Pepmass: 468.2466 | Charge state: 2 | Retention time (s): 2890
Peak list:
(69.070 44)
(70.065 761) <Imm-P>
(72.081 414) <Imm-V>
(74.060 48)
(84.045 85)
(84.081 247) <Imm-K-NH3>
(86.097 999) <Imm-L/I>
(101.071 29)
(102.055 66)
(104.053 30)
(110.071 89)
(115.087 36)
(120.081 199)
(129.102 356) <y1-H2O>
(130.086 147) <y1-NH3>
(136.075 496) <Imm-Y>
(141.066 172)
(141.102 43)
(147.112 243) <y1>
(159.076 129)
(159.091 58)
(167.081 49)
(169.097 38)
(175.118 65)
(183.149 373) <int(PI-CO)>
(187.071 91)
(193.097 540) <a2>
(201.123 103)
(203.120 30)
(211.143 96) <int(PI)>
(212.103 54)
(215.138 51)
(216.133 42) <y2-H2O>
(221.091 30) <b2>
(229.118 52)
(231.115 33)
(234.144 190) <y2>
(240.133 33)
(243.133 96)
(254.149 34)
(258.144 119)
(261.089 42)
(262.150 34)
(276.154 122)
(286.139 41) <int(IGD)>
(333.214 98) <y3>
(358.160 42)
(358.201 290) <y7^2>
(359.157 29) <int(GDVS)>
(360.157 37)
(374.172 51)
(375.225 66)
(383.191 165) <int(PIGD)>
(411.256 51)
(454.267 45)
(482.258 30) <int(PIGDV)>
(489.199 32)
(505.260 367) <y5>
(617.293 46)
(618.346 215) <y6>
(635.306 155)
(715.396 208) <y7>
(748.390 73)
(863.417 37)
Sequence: GYPIGDVSK, probability 0.99
Modified residues: none
Molecular formula: C42H66N10O14
Theoretical neutral mass: 934.4760 Da
Intensity explained: 70%
Protein match: Polypeptide N-acetylgalactosaminyltransferase (MEDL_39365, A0A8S3T3A1)
Protein positions: 447-455
Observed mass: 934.479 Da

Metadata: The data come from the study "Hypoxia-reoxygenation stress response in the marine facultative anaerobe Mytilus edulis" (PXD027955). Species sampled: Mytilus edulis. Cleavage enzyme: trypsin. Instrument used: Q Exactive.